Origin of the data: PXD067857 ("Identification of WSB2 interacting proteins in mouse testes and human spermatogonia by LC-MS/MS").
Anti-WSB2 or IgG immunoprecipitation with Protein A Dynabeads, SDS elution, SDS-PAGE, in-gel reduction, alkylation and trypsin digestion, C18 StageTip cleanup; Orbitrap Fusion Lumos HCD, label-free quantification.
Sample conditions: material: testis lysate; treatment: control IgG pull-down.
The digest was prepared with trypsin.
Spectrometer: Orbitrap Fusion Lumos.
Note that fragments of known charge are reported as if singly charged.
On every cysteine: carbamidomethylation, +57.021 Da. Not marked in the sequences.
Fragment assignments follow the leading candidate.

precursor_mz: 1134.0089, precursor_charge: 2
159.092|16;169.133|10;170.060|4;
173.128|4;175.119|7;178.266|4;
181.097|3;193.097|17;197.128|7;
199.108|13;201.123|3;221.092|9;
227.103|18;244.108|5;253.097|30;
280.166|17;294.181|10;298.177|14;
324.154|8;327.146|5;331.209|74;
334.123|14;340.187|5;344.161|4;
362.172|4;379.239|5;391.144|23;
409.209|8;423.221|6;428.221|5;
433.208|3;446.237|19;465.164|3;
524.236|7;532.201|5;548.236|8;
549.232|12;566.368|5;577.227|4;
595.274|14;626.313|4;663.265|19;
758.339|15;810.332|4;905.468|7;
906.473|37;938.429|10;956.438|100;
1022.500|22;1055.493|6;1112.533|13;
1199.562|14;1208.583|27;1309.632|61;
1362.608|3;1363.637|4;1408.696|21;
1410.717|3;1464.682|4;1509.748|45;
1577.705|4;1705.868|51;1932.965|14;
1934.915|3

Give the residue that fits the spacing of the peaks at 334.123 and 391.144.
The peaks are 57.021 apart, matching glycine (G) with residue mass 57.021.

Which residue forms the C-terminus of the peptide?
Lysine, i.e. K.

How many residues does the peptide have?
Number of residues: 19.

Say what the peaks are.
y2 +FK 294.18
y3 +D 409.21
y4 +D 524.24
y5 +A 595.27
y6 +Y 758.34
y8 +PT 956.44
y10 +GV 1112.53
y11 +S 1199.56
y14 +NTY 1577.71
b2 +WM[+15.9949] 334.12
b3 +G 391.14
b4 +W 577.23
y8-H2O 938.43
b3-CH4SO 327.15
b5-CH4SO 626.31
a4 549.23
int(VPT-H2O) 280.17
int(VPT) 298.18
int(PTY-H2O) 344.16
int(PTY) 362.17
int(PTYA) 433.21
int(YADD) 465.16
int(PTYAD) 548.24
int(PTYADD) 663.27
imm(W) 159.09

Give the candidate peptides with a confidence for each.
WM[+15.9949]GWINTYSGVPTYADDFK
Confidence in the match: 98%

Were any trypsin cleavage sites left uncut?
Count: 0.

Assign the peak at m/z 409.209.
It is y3 at m/z 409.209: the last 3 residues (DFK), charge 1+.

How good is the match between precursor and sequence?
Computed m/z 1134.0093, giving -0.4 ppm error.

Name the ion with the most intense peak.
The ion at m/z 956.438 is y8, corresponding to the last 8 residues (PTYADDFK), charge 1+.